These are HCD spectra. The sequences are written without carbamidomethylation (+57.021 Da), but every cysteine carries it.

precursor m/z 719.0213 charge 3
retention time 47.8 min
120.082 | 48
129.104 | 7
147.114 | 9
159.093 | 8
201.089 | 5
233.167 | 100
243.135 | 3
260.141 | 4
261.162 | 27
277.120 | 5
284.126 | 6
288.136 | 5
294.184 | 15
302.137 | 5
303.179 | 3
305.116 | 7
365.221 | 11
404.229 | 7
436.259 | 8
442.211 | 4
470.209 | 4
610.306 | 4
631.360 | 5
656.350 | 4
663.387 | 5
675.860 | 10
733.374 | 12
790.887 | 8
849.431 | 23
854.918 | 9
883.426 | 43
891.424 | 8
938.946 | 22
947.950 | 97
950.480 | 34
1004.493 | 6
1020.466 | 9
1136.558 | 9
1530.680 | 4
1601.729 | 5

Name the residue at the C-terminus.
Lysine, written K.

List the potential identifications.
1) FIEGGADDSITRDDNIAAFK | almost certain, 99%

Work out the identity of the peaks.
imm F	120.082
y1-H2O+	129.104
y1+	147.114
a2+	233.167
internal-IE	243.135
b2+	261.162
y2+	294.184
y3+	365.221
y4+	436.259
y6+	663.387
y12++	675.860
y13++	733.374
y14++	790.887
y16++	854.918
y17++	883.426
y18-H2O++	938.946
y18++	947.950
y19++	1004.493

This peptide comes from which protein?
2-Hydroxyacid oxidase 2 (HAO2, Q9NYQ3), residues 24 to 43.